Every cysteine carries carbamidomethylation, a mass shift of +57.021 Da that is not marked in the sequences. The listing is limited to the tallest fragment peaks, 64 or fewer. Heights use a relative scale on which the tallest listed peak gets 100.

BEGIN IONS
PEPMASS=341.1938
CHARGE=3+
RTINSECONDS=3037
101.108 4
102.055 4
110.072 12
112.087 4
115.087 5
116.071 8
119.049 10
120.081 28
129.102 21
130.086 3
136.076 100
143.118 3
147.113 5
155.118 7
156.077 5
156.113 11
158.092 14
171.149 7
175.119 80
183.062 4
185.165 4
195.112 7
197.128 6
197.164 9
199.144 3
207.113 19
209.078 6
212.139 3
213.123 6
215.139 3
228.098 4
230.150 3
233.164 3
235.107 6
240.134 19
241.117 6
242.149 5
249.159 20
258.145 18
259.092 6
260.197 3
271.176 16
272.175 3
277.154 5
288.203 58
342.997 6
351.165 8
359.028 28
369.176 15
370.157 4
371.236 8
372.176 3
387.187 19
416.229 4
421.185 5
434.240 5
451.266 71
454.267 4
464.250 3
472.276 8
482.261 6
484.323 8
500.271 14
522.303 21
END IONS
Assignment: KEELAYLR
Certainty: 0.99
Modified residues: none
Elemental formula: C46H76N12O14
Monoisotopic mass: 1020.5604 Da
Matched intensity: 65%
Backbone bonds with an ion: 6 of 7
Protein's organism: Homo sapiens
Observed mass: 1020.560 Da
Stretches of unproven order: K1-E2
Peak identities: 175.12 -> y1; 288.20 -> y2; 451.27 -> y3; 522.30 -> y4; 258.15 -> b2; 387.19 -> b3; 500.27 -> b4; 158.09 -> y1-NH3; 271.18 -> y2-NH3; 434.24 -> y3-NH3; 240.13 -> b2-H2O; 241.12 -> b2-NH3; 369.18 -> b3-H2O; 370.16 -> b3-NH3; 482.26 -> b4-H2O; 277.15 -> b5-H2O²⁺; 101.11 -> a1; 230.15 -> a2; 472.28 -> a4; 207.11 -> int. AY-CO; 235.11 -> int. AY; 259.09 -> int. EE; 372.18 -> int. EEL; 102.06 -> imm. E; 112.09 -> imm. R-NH3; 136.08 -> imm. Y

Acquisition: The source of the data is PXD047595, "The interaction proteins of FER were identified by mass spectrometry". Biological source: Arabidopsis thaliana. Bead-bound IP proteins denatured in GdmCl, filter-aided (10 kDa) trypsin digestion, C18 StageTip desalting; nano-LC C18 90 min gradient on Q Exactive Plus, top-20 DDA HCD. Experimental condition: genotype: FER-GFP transgenic; treatment: FER-GFP pull-down. Proteins were digested with trypsin. Recorded with HCD fragmentation (instrument: Q Exactive Plus).